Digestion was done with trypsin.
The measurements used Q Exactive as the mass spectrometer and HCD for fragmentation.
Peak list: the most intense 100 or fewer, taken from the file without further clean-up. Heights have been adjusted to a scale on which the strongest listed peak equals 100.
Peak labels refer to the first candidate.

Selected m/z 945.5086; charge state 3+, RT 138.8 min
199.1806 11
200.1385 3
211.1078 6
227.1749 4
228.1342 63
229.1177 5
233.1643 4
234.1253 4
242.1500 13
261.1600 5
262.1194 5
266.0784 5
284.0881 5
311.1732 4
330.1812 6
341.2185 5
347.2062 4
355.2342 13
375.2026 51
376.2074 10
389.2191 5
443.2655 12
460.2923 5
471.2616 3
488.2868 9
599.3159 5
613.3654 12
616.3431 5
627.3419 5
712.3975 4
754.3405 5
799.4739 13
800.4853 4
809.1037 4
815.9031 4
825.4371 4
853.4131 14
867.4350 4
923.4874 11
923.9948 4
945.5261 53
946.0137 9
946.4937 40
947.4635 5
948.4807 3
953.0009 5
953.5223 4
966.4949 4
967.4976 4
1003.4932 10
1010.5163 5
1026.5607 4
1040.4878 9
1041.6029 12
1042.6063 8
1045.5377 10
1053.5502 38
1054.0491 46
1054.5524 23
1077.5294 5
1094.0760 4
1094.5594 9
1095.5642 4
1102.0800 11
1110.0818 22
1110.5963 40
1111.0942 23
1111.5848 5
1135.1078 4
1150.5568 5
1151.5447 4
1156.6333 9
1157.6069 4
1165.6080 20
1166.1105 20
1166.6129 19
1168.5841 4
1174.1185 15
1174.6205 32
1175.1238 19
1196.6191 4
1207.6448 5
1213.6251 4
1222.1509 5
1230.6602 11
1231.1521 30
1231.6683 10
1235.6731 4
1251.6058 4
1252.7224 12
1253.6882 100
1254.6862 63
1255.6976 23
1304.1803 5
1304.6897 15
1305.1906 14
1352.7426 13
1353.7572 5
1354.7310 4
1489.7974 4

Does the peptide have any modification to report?
No.

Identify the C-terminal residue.
R (arginine).

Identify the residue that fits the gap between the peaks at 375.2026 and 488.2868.
Gap: 113.0842 | Match: leucine or isoleucine (L/I) | Residue mass: 113.0841

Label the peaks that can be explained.
799.4739 y(7), 1041.6029 y(9), 1156.6333 y(10), 1253.6882 y(11), 627.3419 y(11)^2, 1352.7426 y(12), 1489.7974 y(13), 953.0009 y(17)^2, 1053.5502 y(19)^2, 1110.0818 y(20)^2, 1174.1185 y(21)^2, 1230.6602 y(22)^2, 1304.1803 y(23)^2, 228.1342 b(2), 375.2026 b(3), 488.2868 b(4), 616.3431 b(5), 1235.6731 y(11)-H2O, 1165.6080 y(21)-NH3^2, 1222.1509 y(22)-NH3^2, 211.1078 b(2)-NH3, 471.2616 b(4)-NH3, 599.3159 b(5)-NH3, 712.3975 b(6)-NH3, 200.1385 a(2), 347.2062 a(3), 460.2923 a(4), 199.1806 int. LI-CO, 227.1749 int. LI, 233.1643 int. FL-CO, 234.1253 int. NF-CO, 242.1500 int. LQ, 261.1600 int. FL, 262.1194 int. NF, 341.2185 int. NLI, 355.2342 int. LQI, 389.2191 int. FLQ, 376.2074 b(3)+i, 1042.6063 y(9)+i, 1054.0491 y(19)^2+i, 1054.5524 y(19)^2+2i, 1166.1105 y(21)-NH3^2+i, 1166.6129 y(21)-NH3^2+2i, 1174.6205 y(21)^2+i, 1175.1238 y(21)^2+2i, 1231.1521 y(22)^2+i, 1254.6862 y(11)+i, 1255.6976 y(11)+2i, 1304.6897 y(23)^2+i, 1305.1906 y(23)^2+2i, 1353.7572 y(12)+i

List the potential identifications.
LNFLQISNTSLNHVPDEIGNLINLR, probability 0.99

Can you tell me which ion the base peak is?
What appears at m/z 1253.6882 is y(11), namely the last 11 residues (PDEIGNLINLR), charge 1+.

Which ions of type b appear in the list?
b2, b3, b4 and b5.

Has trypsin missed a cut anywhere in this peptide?
The peptide contains none.

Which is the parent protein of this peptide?
Leucine-rich repeat-containing protein 47 (NEMVEDRAFT_v1g203816, A7RY02), residues 43 to 67.